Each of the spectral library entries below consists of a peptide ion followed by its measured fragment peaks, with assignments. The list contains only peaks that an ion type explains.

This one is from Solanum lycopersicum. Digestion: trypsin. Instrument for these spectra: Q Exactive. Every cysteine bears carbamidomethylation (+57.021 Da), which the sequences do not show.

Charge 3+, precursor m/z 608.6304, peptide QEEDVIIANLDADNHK
110.072	23 imm H
129.103	33 y1-H2O
130.086	13 y1-NH3
147.113	15 y1
157.133	18 int IA-CO
185.129	13 int IA
185.165	16 int VI-CO
186.087	34 int AN
187.108	8 int DV-CO
199.181	31 int II-CO
200.140	24 int NL-CO
213.160	7 int VI
215.102	14 int DV
227.067	12 int ED-H2O
227.176	17 int II
228.134	5 int NL
230.114	8 a2
240.098	13 b2-H2O
241.082	40 b2-NH3
245.077	25 int ED
258.109	21 b2
266.162	8 y2-H2O
284.172	30 y2
299.173	16 int IAN
328.187	7 int DVI
344.146	19 int EDV
370.125	15 b3-NH3
381.191	5 y3-NH3
387.152	5 b3
398.216	33 y3
406.699	5 y7^2
438.174	5 int ADNH
457.226	5 int EDVI
463.721	14 y8^2
484.169	46 b4-H2O
485.152	52 b4-NH3
499.239	8 y9^2
502.181	16 b4
513.244	22 y4
555.778	12 y10^2
573.254	12 a5
583.235	69 b5-H2O
584.212	13 b5-NH3
601.245	43 b5
612.327	5 y11^2
681.298	15 y6-H2O
682.284	17 y6-NH3
686.336	6 a6
696.318	79 b6-H2O
699.305	100 y6
714.330	55 b6
795.367	5 y7-NH3
809.402	19 b7-H2O
812.389	46 y7
827.419	7 b7
880.442	6 b8-H2O
909.406	30 y8-NH3
926.432	71 y8
979.469	7 y9-H2O
980.445	41 y9-NH3
997.472	83 y9
1093.534	6 y10-NH3
1110.549	29 y10
Certainty: 99%